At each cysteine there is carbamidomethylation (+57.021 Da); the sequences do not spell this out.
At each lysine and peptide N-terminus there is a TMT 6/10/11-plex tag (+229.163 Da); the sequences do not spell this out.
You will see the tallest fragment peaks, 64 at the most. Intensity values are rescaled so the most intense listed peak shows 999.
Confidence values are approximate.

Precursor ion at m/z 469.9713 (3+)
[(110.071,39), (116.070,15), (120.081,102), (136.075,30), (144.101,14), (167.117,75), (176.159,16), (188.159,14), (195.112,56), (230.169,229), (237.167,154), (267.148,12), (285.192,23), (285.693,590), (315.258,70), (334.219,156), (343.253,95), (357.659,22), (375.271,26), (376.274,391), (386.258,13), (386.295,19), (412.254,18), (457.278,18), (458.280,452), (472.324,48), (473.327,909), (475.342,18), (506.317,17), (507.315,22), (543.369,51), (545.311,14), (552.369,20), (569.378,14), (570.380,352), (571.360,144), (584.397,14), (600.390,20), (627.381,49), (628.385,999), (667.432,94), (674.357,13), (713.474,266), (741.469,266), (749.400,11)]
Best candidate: IDIGLPPPK (confident)
Molecular formula: C61[13C]8H116N12[15N]2O16 | Calculated mass: 1406.8903 Da | Mass error: +1.3 ppm | Matched intensity: 90% | Bond coverage: 8 of 8 | Source protein: Large ribosomal subunit protein mL38 (MRPL38, Q96DV4) | Organism: Homo sapiens | Residues the ladder does not order: none
Peak annotations: 376.27 -> y1; 473.33 -> y2; 237.17 -> y2^2; 570.38 -> y3; 285.69 -> y3^2; 667.43 -> y4; 334.22 -> y4^2; 343.25 -> b1; 458.28 -> b2; 571.36 -> b3; 628.39 -> b4; 741.47 -> b5; 552.37 -> y3-H2O; 315.26 -> a1; 543.37 -> a3; 600.39 -> a4; 713.47 -> a5; 167.12 -> PP-CO internal; 195.11 -> PP internal; 230.17 -> intact tag

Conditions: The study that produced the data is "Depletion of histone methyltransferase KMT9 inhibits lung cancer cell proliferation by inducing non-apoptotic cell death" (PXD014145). Sample species: Homo sapiens. Recorded for this sample: strain: A549; material: cells; time: 3 days after transfection; medium: DMEM with 10% fetal calf serum; mixed conditions: siControl and siKMT9alpha knock-down, 4 replicates each. Proteolysis was carried out with trypsin. The fragmentation method was HCD, and the measurements were made on Q Exactive.